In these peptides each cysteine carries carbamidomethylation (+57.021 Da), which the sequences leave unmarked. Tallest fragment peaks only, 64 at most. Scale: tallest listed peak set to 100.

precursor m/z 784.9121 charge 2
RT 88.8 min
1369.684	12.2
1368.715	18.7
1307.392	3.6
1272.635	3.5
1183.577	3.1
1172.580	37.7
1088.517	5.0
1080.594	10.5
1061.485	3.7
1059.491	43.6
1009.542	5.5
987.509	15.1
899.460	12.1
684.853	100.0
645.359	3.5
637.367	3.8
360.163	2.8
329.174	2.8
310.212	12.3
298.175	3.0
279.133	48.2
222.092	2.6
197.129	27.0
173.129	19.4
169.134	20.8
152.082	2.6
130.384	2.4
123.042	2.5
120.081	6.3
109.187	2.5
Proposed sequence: SIPVICDFYSLVR
Est. probability: 99%
Could also be: none
Molecular formula: C72H113N17O20S
Theoretical neutral mass: 1567.8069 Da
Precursor error: +1.8 ppm
Explained intensity: 70%
Marked peaks: imm F 120.08, int. PV-CO 169.13, a2 173.13, int. PV 197.13, b3 298.18, int. IPV 310.21, y5 637.37, y11(2+) 684.85, y7 899.46, y8 1059.49, y9 1172.58, y11 1368.72

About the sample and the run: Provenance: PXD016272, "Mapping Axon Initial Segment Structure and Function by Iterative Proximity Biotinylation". The sample was obtained from Rattus norvegicus. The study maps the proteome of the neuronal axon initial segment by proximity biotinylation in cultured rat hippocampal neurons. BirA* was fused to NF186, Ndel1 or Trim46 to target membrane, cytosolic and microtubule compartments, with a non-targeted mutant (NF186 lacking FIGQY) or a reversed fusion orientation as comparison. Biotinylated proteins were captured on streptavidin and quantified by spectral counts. Experimental condition: strain: Sprague-Dawley; material: primary hippocampal neurons; extract: streptavidin pull-down of biotinylated proteins. Enzyme: trypsin. Peptides were fragmented with HCD.